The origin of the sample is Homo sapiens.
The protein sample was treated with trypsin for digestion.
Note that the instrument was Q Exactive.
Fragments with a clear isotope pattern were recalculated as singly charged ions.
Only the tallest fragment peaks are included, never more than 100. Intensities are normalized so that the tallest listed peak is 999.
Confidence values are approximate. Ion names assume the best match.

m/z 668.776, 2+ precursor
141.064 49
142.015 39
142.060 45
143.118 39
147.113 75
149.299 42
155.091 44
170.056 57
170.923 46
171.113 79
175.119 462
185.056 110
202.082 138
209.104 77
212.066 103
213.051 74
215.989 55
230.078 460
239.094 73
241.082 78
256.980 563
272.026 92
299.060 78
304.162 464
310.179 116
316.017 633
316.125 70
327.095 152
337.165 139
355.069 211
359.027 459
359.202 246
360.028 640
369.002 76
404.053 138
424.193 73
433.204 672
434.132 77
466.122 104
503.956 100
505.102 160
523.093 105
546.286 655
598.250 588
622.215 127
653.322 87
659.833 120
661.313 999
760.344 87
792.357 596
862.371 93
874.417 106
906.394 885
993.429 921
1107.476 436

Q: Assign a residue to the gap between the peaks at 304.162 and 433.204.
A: The spacing comes out at 129.042. That corresponds to glutamate (E), residue mass 129.043.

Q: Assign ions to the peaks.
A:
ion	m/z
y1	175.12
a2	202.08
b2-H2O	212.07
b2-NH3	213.05
b2	230.08
y2	304.16
a3	316.13
b3-NH3	327.10
y3	433.20
y4	546.29
y5	661.31
y6	792.36
y7	906.39
y8	993.43
y9	1107.48

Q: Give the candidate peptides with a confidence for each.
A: DNNSNMDIEER (99%)

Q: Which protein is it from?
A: YEATS domain-containing protein 2 (YEATS2, Q9ULM3), residues 154 to 164.

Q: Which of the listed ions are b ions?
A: b2.

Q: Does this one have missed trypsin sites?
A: No missed cleavages.